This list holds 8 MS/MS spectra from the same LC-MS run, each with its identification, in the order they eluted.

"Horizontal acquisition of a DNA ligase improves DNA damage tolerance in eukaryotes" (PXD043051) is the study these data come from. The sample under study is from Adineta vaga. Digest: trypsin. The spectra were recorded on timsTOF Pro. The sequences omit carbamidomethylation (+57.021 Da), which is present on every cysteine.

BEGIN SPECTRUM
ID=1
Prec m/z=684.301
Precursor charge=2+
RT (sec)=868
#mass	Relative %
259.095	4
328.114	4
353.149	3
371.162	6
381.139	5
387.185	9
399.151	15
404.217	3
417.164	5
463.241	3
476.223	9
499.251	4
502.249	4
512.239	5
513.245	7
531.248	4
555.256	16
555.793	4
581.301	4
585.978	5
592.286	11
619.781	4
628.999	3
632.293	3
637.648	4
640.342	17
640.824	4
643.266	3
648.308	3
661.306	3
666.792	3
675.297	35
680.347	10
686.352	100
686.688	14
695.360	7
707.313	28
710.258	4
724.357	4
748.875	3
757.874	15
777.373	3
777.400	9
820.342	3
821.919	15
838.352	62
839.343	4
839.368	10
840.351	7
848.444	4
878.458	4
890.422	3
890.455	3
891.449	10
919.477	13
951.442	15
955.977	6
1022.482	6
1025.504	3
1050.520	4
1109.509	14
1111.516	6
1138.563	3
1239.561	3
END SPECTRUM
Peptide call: EESALMDECRK
Estimated confidence: secure
Theoretical neutral mass: 1366.5857 Da
Share of listed intensity explained: 40%
Assignments: 463.241 -> y3+, 592.286 -> y4+, 707.313 -> y5+, 838.352 -> y6+, 951.442 -> y7+, 476.223 -> y7++, 1022.482 -> y8+, 1109.509 -> y9+, 555.256 -> y9++, 619.781 -> y10++, 259.095 -> b2+, 417.164 -> b4+, 820.342 -> y6-H2O+, 328.114 -> b3-H2O+, 399.151 -> b4-H2O+, 512.239 -> b5-H2O+, 643.266 -> b6-H2O+, 675.297 -> prec-H2O++

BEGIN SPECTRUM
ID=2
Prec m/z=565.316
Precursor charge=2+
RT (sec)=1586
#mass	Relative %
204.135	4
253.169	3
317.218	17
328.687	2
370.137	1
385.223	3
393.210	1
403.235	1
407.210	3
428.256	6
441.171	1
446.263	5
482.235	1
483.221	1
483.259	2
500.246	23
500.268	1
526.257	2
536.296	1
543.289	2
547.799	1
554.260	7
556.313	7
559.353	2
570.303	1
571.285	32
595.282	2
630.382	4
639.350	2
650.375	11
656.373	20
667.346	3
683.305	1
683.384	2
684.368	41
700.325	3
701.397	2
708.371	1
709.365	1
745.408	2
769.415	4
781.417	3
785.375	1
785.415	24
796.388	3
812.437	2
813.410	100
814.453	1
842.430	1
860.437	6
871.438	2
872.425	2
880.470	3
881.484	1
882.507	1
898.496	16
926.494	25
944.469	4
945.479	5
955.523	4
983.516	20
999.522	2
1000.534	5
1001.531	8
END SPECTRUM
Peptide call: LRDDAIELGK
Estimated confidence: secure
Theoretical neutral mass: 1128.6139 Da
Share of listed intensity explained: 81%
Assignments: 204.135 -> y2+, 317.218 -> y3+, 446.263 -> y4+, 630.382 -> y6+, 745.408 -> y7+, 860.437 -> y8+, 385.223 -> b3+, 500.246 -> b4+, 571.285 -> b5+, 684.368 -> b6+, 813.410 -> b7+, 407.210 -> b7++, 926.494 -> b8+, 983.516 -> b9+, 842.430 -> y8-H2O+, 253.169 -> b2-NH3+, 482.235 -> b4-H2O+, 483.221 -> b4-NH3+, 554.260 -> b5-NH3+, 667.346 -> b6-NH3+, 796.388 -> b7-NH3+, 483.259 -> b9-H2O++, 543.289 -> a5+, 656.373 -> a6+, 785.415 -> a7+, 898.496 -> a8+, 955.523 -> a9+, 556.313 -> prec-H2O++

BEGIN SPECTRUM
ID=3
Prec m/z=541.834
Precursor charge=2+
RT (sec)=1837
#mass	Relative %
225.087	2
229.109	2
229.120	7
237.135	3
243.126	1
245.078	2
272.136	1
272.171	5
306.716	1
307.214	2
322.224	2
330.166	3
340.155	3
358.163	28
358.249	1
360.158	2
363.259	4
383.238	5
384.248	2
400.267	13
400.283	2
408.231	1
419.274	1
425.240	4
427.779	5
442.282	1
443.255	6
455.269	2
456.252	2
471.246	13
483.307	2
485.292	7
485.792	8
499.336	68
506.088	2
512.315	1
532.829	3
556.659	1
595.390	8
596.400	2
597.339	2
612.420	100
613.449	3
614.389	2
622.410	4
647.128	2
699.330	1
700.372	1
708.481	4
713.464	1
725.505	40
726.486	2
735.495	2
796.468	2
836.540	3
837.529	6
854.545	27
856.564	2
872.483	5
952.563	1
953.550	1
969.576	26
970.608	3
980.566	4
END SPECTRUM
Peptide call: LDEIIVKPR
Estimated confidence: secure
Theoretical neutral mass: 1081.6495 Da
Share of listed intensity explained: 84%
Assignments: 272.171 -> y2+, 400.267 -> y3+, 499.336 -> y4+, 612.420 -> y5+, 306.716 -> y5++, 725.505 -> y6+, 363.259 -> y6++, 854.545 -> y7+, 427.779 -> y7++, 969.576 -> y8+, 485.292 -> y8++, 229.120 -> b2+, 358.163 -> b3+, 471.246 -> b4+, 383.238 -> y3-NH3+, 595.390 -> y5-NH3+, 708.481 -> y6-NH3+, 836.540 -> y7-H2O+, 837.529 -> y7-NH3+, 952.563 -> y8-NH3+, 340.155 -> b3-H2O+, 330.166 -> a3+, 443.255 -> a4+, 532.829 -> prec-H2O++, 245.078 -> int(DE), 485.792 -> y8++ 13C

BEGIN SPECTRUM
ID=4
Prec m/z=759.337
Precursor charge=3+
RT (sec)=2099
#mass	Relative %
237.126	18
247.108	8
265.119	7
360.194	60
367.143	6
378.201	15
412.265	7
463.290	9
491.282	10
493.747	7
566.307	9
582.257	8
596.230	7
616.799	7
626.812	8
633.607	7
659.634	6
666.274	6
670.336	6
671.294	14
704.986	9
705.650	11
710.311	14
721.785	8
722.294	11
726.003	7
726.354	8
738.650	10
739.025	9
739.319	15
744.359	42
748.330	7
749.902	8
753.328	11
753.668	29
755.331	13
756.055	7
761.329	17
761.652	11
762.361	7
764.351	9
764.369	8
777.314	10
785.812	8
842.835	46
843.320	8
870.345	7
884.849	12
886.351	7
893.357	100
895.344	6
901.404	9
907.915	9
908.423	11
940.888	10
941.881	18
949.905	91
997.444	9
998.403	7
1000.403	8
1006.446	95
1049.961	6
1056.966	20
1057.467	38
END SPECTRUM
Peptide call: YTLLTNQHCFQCQSCTSK
Estimated confidence: secure
Theoretical neutral mass: 2274.9820 Da
Share of listed intensity explained: 64%
Assignments: 582.257 -> y5+, 710.311 -> y6+, 870.345 -> y7+, 998.403 -> y8+, 721.785 -> y11++, 785.812 -> y12++, 842.835 -> y13++, 893.357 -> y14++, 949.905 -> y15++, 633.607 -> y15+++, 1006.446 -> y16++, 671.294 -> y16+++, 1056.966 -> y17++, 265.119 -> b2+, 378.201 -> b3+, 491.282 -> b4+, 884.849 -> y14-NH3++, 940.888 -> y15-H2O++, 997.444 -> y16-H2O++, 247.108 -> b2-H2O+, 360.194 -> b3-H2O+, 237.126 -> a2+, 463.290 -> a4+, 753.328 -> prec-H2O+++, 753.668 -> prec-NH3+++, 1057.467 -> y17++ 13C

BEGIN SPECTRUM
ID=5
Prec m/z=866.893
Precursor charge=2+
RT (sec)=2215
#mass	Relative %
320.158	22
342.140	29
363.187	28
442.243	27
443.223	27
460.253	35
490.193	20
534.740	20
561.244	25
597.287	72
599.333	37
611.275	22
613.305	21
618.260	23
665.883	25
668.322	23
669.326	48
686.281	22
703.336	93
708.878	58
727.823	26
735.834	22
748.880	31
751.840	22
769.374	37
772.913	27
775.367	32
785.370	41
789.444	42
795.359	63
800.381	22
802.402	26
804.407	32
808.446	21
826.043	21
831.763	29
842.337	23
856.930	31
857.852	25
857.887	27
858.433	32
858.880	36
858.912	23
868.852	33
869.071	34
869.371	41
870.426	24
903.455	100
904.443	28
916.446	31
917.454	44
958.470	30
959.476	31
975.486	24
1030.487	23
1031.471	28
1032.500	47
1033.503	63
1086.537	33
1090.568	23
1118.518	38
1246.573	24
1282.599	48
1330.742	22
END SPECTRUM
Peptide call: YVGMSYETVDQQQGK
Estimated confidence: secure
Theoretical neutral mass: 1731.7774 Da
Share of listed intensity explained: 24%
Assignments: 460.253 -> y4+, 703.336 -> y6+, 802.402 -> y7+, 903.455 -> y8+, 1032.500 -> y9+, 1282.599 -> y11+, 735.834 -> y13++, 785.370 -> y14++, 320.158 -> b3+, 442.243 -> y4-H2O+, 443.223 -> y4-NH3+, 857.887 -> prec-H2O++

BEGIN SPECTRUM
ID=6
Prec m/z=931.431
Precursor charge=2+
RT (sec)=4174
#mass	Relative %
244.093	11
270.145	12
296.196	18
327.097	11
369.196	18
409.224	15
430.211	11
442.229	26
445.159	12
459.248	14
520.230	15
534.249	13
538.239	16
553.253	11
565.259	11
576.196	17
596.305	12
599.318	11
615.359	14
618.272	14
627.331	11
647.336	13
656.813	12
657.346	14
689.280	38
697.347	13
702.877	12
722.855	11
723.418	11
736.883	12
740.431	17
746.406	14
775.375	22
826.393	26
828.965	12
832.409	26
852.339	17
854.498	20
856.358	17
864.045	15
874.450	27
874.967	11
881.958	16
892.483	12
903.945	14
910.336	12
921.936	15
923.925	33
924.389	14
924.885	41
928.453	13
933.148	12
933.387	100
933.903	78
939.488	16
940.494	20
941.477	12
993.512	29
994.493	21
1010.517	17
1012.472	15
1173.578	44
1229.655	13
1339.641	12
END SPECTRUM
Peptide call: MEEGEIYAIETFGSTGK
Estimated confidence: probable
Theoretical neutral mass: 1860.8451 Da
Share of listed intensity explained: 16%
Assignments: 596.305 -> y6+, 697.347 -> y7+, 826.393 -> y8+, 939.488 -> y9+, 1010.517 -> y10+, 1173.578 -> y11+, 576.196 -> b5+, 689.280 -> b6+, 852.339 -> b7+

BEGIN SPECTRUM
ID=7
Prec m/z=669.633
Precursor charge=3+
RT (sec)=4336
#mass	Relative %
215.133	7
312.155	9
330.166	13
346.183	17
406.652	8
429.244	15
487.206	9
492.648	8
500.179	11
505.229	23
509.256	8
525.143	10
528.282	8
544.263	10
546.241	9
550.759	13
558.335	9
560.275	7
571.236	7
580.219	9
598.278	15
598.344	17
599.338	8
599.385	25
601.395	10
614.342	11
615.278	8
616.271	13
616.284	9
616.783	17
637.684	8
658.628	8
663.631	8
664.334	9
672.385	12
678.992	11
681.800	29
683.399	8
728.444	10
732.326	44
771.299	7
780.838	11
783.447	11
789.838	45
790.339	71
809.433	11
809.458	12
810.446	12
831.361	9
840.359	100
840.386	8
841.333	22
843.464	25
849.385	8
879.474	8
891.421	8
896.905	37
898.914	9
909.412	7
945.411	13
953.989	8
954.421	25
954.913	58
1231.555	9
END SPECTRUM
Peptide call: VDITDTMMCMHNVLGNR
Estimated confidence: secure
Theoretical neutral mass: 2005.8842 Da
Share of listed intensity explained: 50%
Assignments: 346.183 -> y3+, 558.335 -> y5+, 672.385 -> y6+, 809.433 -> y7+, 550.759 -> y9++, 1231.555 -> y10+, 616.284 -> y10++, 681.800 -> y11++, 732.326 -> y12++, 789.838 -> y13++, 840.359 -> y14++, 896.905 -> y15++, 954.421 -> y16++, 544.263 -> b5+, 831.361 -> b14++, 780.838 -> y13-H2O++, 945.411 -> y16-H2O++, 663.631 -> prec-H2O+++, 312.155 -> int(DIT-H2O), 330.166 -> int(DIT), 790.339 -> y13++ 13C

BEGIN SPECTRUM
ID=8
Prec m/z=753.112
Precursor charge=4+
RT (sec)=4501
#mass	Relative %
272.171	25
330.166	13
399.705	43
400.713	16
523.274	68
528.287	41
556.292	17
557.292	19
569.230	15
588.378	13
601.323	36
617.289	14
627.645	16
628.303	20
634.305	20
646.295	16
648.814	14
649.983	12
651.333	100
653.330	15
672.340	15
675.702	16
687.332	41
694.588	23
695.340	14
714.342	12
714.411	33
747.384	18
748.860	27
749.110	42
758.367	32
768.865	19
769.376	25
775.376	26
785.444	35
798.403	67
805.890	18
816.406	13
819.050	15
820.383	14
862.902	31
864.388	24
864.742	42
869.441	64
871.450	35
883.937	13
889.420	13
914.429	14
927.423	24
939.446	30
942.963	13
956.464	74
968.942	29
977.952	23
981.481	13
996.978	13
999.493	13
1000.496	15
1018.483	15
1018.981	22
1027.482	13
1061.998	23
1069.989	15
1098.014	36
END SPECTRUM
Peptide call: AYALHMAIEEGVNHMWTVSAFQNHPR
Estimated confidence: secure
Theoretical neutral mass: 3008.4174 Da
Share of listed intensity explained: 64%
Assignments: 272.171 -> y2+, 523.274 -> y4+, 651.333 -> y5+, 798.403 -> y6+, 399.705 -> y6++, 869.441 -> y7+, 956.464 -> y8+, 805.890 -> y13++, 862.902 -> y14++, 627.645 -> y16+++, 1069.989 -> y18++, 694.588 -> y24++++, 556.292 -> b5+, 687.332 -> b6+, 758.367 -> b7+, 871.450 -> b8+, 1000.496 -> b9+, 768.865 -> b14++, 927.423 -> b16++, 977.952 -> b17++, 1027.482 -> b18++, 714.342 -> b19+++, 634.305 -> y5-NH3+, 939.446 -> y8-NH3+, 996.978 -> y17-NH3++, 968.942 -> b17-H2O++, 1018.483 -> b18-H2O++, 1018.981 -> b18-NH3++, 1061.998 -> b19-H2O++, 1098.014 -> b20-NH3++, 748.860 -> prec-NH3++++, 569.230 -> int(NHMW), 749.110 -> prec-NH3++++ 13C